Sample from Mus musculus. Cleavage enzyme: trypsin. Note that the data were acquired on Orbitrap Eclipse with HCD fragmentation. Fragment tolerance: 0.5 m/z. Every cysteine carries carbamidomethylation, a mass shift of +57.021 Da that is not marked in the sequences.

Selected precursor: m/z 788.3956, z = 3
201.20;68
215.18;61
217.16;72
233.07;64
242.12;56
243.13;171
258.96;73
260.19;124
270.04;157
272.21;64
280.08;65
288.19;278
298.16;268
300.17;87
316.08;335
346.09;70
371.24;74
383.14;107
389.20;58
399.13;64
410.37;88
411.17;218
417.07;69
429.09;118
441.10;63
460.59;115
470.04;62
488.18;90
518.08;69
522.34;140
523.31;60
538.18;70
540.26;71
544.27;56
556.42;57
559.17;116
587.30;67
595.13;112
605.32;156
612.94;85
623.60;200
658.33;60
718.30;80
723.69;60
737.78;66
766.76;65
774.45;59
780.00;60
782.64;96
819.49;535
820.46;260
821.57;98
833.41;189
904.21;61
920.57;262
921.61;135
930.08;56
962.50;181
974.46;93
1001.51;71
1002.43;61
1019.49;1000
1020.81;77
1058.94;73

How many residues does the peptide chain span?
The peptide has 21 residues.

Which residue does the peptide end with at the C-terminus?
R, arginine.

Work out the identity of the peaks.
260.19 a3, 270.04 b3-H2O, 288.19 y2, 389.20 a4, 399.13 b4-H2O, 410.37 y7++ or y10-H2O+++, 417.07 b4, 488.18 b5, 522.34 y4, 523.31 y4 iso1, 559.17 b6 or b11++, 605.32 y5-H2O, 658.33 b7, 782.64 precursor-H2O+++, 819.49 y7, 820.46 y7 iso1, 920.57 y8, 974.46 y17++

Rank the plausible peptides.
ASEEAAVTMINYYTPVTPHLR (0.99)